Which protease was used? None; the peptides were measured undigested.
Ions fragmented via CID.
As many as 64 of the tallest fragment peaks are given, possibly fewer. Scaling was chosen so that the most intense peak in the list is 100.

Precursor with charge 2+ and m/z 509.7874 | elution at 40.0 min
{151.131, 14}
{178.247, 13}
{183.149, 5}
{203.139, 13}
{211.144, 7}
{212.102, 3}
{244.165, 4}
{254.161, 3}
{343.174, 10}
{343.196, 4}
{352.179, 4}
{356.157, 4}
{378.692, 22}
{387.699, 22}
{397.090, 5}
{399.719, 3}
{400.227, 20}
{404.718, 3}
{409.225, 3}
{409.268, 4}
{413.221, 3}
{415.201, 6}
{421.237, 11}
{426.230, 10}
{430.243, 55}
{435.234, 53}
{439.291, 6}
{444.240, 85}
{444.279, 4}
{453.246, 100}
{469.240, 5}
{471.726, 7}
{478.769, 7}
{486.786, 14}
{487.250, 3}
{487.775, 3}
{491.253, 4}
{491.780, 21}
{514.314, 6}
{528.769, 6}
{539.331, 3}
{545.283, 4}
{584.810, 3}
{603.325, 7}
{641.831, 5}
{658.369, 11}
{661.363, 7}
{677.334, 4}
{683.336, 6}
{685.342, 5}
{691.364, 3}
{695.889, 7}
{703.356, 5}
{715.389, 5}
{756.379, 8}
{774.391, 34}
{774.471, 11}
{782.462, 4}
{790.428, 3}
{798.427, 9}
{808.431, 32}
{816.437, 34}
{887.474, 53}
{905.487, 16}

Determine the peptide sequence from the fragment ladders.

Precursor m/z = 509.7874, charge = 2+, neutral mass = 1017.560 Da.

With water plus a proton (19.018) as the starting point, the y ladder from the C-terminus reads:
y2 203.139: +184.121 = a gap (could be A + L/I, in either order)
y? 661.363: +458.224 = a gap of unknown composition
y? 808.431: +147.068 = F
y? 905.487: +97.056 = P
Whole peptide (MH+) minus the last y ion: 113.08 = L/I

The b series is read from the N-terminus and starts from a proton (1.007):
b2 211.144: +210.137 = a gap (could be L/I + P, in either order)
b4 514.314: +303.170 = a gap (could be F + R, in either order)
b6 658.369: +144.055 = a gap (could be G + S, in either order)
b7 715.389: +57.020 = G
b8 816.437: +101.048 = T
b9 887.474: +71.037 = A
From the last b ion up to MH+ less water: 113.08 = L/I

Between the cleavages of b 514.314 and y 661.363, by the precursor mass: 156.10 = R

Combined: LPFR<gap 144.055>GTAL. These steps give only the mass of each gap. I and L are not distinguished.

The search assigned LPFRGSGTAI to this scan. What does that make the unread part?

The gap of 144.055 is GS, calculated 144.053.
Total: 1017.561 Da calculated, 1017.560 Da from the precursor.

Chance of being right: 0.99
Peaks accounted for: 203.139 = y2; 661.363 = y7; 808.431 = y8; 404.718 = y8²⁺; 905.487 = y9; 453.246 = y9²⁺; 211.144 = b2; 514.314 = b4; 658.369 = b6; 715.389 = b7; 816.437 = b8; 887.474 = b9; 444.240 = b9²⁺; 343.196 = y4-H2O; 487.250 = y6-H2O; 790.428 = y8-H2O; 798.427 = b8-H2O; 399.719 = b8-H2O²⁺; 435.234 = b9-H2O²⁺; 183.149 = a2; 545.283 = internal PFRGS